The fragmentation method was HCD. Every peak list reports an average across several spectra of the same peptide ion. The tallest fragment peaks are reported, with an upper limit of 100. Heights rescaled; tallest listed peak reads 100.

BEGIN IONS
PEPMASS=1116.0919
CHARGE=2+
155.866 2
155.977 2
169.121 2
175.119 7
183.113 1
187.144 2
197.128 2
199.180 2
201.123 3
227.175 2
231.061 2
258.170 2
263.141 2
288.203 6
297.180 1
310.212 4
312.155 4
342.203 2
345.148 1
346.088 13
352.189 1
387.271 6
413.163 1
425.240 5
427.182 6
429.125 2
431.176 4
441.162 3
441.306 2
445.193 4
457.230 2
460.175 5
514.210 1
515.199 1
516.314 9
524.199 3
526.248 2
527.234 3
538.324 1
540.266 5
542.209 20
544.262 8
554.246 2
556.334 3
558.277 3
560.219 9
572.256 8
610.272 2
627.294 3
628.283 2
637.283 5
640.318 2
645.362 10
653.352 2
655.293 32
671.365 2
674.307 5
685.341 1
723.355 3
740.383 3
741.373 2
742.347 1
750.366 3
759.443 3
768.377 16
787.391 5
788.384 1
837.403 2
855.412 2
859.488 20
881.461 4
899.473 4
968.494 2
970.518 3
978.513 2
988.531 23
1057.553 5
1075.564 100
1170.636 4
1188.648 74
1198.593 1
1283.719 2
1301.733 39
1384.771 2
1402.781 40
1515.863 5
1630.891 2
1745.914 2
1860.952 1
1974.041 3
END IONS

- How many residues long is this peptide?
  The peptide is 19 residues long.

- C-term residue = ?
  Arginine, written R.

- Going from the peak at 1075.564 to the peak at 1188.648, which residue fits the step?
  With a residue mass of 113.084, leucine or isoleucine (L/I) matches the gap of 113.084.

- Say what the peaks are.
  175.119 (y1), 183.113 (LS-H2O internal), 199.180 (LL-CO internal), 201.123 (LS internal), 227.175 (LL internal), 231.061 (DD internal), 288.203 (y2), 342.203 (EVL internal), 346.088 (DDD internal), 387.271 (y3), 441.306 (LTLL internal), 445.193 (DDLT internal), 516.314 (y4), 645.362 (y5), 859.488 (y7), 970.518 (y8-H2O), 978.513 (y17-H2O²⁺), 988.531 (y8), 1057.553 (y9-H2O), 1075.564 (y9), 1170.636 (y10-H2O), 1188.648 (y10), 1283.719 (y11-H2O), 1301.733 (y11), 1384.771 (y12-H2O), 1402.781 (y12), 1515.863 (y13), 1630.891 (y14), 1745.914 (y15), 1860.952 (y16), 1974.041 (y17)

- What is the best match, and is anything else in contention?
  TRIDDDLTLLSETLEEVLR [99%]